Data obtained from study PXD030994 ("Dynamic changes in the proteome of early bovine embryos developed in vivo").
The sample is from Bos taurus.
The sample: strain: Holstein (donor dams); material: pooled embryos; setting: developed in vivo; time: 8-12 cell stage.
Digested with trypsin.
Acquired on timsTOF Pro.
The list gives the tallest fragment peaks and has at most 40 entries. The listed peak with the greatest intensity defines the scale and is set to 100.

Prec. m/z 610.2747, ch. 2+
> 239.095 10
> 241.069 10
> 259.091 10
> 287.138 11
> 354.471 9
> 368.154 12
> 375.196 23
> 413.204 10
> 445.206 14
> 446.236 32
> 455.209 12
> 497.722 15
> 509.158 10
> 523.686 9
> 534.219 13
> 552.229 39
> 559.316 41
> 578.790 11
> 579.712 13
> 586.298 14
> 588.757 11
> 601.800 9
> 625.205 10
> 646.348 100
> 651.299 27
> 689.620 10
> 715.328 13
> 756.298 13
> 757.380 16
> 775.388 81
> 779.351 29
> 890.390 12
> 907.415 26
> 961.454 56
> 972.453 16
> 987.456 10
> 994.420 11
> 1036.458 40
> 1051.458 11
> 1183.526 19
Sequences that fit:
* EEGEESLAAER (99%)
Monoisotopic mass: 1218.5364 Da | Precursor mass error: -1.3 ppm | Share of listed intensity explained: 44% | Backbone bonds with an ion: 6 of 10 | Source protein: Paralemmin 3 (PALM3, A0A3Q1LZW1) | Location: 513-523 | Observed mass: 1218.535 Da | Order not fixed by the main ion series: G3-E4, A9-R11
Annotated peaks: b2 (259.09); y3 (375.20); y4 (446.24); y5 (559.32); y6 (646.35); b7-H2O (756.30); y7-H2O (757.38); y7 (775.39); y9 (961.45)